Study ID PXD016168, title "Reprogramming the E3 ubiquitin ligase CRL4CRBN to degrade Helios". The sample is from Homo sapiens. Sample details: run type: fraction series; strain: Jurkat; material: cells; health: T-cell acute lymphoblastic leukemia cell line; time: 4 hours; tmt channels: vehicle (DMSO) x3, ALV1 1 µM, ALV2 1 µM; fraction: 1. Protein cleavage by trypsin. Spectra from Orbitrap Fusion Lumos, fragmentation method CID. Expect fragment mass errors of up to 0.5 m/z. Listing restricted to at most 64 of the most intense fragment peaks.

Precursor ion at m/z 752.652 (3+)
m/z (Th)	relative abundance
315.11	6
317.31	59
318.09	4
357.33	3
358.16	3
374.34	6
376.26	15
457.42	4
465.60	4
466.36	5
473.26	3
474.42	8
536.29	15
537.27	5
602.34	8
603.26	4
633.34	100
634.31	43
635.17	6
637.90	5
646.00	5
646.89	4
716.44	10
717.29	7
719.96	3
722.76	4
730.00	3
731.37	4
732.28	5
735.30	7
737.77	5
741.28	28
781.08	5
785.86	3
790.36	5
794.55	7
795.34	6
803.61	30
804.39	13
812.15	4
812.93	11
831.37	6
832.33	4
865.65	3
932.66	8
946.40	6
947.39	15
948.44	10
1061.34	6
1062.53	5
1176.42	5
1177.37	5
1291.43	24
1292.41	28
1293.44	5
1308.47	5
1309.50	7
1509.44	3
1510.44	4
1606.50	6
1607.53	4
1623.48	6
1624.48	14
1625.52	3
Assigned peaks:
m/z 633.34: y3
m/z 317.31: y3 2+
m/z 634.31: y3 isotope
m/z 803.61: b11-H2O 2+
m/z 1291.43: b9
m/z 947.39: y5-H2O
m/z 536.29: y2
m/z 376.26: y1
m/z 716.44: b4
m/z 602.34: b3
m/z 1623.48: b11
m/z 831.37: b5
m/z 374.34: y4 2+
m/z 1061.34: b7
m/z 946.40: b6
m/z 1606.50: b11-NH3
m/z 537.27: y2 isotope
m/z 1176.42: b8
m/z 1607.53: b11-NH3 isotope
m/z 603.26: b3 isotope
m/z 832.33: b5 isotope
m/z 473.26: b2
m/z 1509.44: b10
Best candidate: [TMT6plex]-QDENDDDDDW[Dioxidation]NPC[Carbamidomethyl]K[TMT6plex], 0.90
Chemical formula: C85[13C]8H136N22[15N]2O39S; Calculated mass: 2254.9326 Da; Bonds covered: 12 of 13; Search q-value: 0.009; Protein match: Importin subunit beta-1 (KPNB1, Q14974); Protein positions: 333-346; Order not fixed by the main ion series: Q1-D2